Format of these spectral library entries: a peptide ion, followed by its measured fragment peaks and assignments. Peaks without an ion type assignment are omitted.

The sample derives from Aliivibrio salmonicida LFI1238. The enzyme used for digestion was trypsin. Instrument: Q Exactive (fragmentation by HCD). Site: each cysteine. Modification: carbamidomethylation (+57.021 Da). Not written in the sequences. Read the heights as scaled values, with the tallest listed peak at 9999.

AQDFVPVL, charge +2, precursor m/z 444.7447
-----
• 70.066		9999 <P immonium>
• 72.081		6752 <V immonium>
• 84.045		697 <Q-17 immonium>
• 86.097		9525 <L/I immonium>
• 88.040		374 <D immonium>
• 101.071		601 <Q immonium>
• 120.081		1673 <F immonium>
• 132.102		5156 <y1>
• 169.133		2012 <internal VP-28>
• 183.076		553 <b2-17>
• 197.128		1981 <internal VP>
• 200.103		947 <b2>
• 231.170		389 <y2>
• 235.108		478 <internal DF-28>
• 244.092		388 <internal QD>
• 263.102		975 <internal DF>
• 315.129		1431 <b3>
• 328.223		1019 <y3>
• 362.170		737 <internal DFV>
• 391.162		179 <internal QDF>
• 434.203		459 <a4>
• 462.198		690 <b4>
• 533.271		375 <a5>
• 561.266		556 <b5>
-----
Assignment confidence: 0.99

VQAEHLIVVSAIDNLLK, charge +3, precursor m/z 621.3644
-----
• 129.102		3703 <y1-18>
• 130.086		1438 <y1-17>
• 131.082		1465 <internal SA-28>
• 147.113		2541 <y1>
• 159.077		928 <internal SA>
• 159.113		1373 <internal VS-28>
• 169.097		970 <internal VS-18>
• 171.149		1555 <internal VV-28>
• 185.165		1516 <internal IV-28>
• 187.108		1439 <internal VS>
• 187.144		3291 <y3^2+>
• 199.144		888 <internal VV>
• 211.108		1489 <b2-17>
• 213.159		947 <internal IV>
• 228.134		4062 <b2>
• 230.077		1432 <internal DN>
• 244.165		4353 <y4^2+>
• 260.197		1937 <y2>
• 338.146		2922 <internal AEH>
• 339.682		3017 <b6^2+>
• 343.161		3811 <internal IDN>
• 373.281		937 <y3>
• 396.224		2282 <b7^2+>
• 451.229		2344 <internal AEHL>
• 456.245		1443 <internal IDNL>
• 487.324		2810 <y4>
• 537.277		1088 <a5>
• 565.273		3547 <b5>
• 602.351		4133 <y5>
• 650.362		1583 <a6>
• 678.356		7738 <b6>
• 715.435		4768 <y6>
• 763.446		1106 <a7>
• 786.472		3833 <y7>
• 791.440		9257 <b7>
• 873.503		9999 <y8>
• 890.509		6620 <b8>
• 972.572		4087 <y9>
• 1071.640		1875 <y10>
-----
Assignment confidence: 0.99